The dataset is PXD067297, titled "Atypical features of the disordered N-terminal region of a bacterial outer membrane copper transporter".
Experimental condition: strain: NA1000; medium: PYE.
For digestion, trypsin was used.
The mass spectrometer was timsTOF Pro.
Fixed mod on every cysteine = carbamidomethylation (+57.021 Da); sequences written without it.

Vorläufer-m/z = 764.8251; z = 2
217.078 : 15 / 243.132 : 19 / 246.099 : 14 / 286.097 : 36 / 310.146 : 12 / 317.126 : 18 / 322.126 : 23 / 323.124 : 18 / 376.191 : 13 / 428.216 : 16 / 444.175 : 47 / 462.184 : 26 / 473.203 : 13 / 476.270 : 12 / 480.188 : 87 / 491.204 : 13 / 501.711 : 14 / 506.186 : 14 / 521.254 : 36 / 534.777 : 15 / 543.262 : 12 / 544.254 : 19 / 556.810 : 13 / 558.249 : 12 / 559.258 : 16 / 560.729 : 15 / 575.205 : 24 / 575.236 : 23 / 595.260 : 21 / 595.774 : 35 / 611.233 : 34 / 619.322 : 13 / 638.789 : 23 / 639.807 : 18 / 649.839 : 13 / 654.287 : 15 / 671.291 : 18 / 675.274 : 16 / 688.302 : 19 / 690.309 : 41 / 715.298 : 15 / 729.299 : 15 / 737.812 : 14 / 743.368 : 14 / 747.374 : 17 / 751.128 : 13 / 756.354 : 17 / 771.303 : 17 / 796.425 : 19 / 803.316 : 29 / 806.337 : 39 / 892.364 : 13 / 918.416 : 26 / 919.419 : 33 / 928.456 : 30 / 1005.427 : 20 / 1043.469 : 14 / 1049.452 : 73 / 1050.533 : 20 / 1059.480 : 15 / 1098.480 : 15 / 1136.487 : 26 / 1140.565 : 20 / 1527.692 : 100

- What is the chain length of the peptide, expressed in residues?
  Its length is 14 residues.

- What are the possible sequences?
  LDFDQADLMSASTD (almost certain)

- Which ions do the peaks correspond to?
  217.078 -> y2-H2O | 322.126 -> y3 | 376.191 -> b3 | 462.184 -> y5-H2O | 473.203 -> b4-H2O | 480.188 -> y5 | 491.204 -> b4 | 506.186 -> internal DFDQ | 611.233 -> y6 | 690.309 -> b6 | 892.364 -> y9-H2O | 918.416 -> b8 | 1049.452 -> b9 | 1136.487 -> b10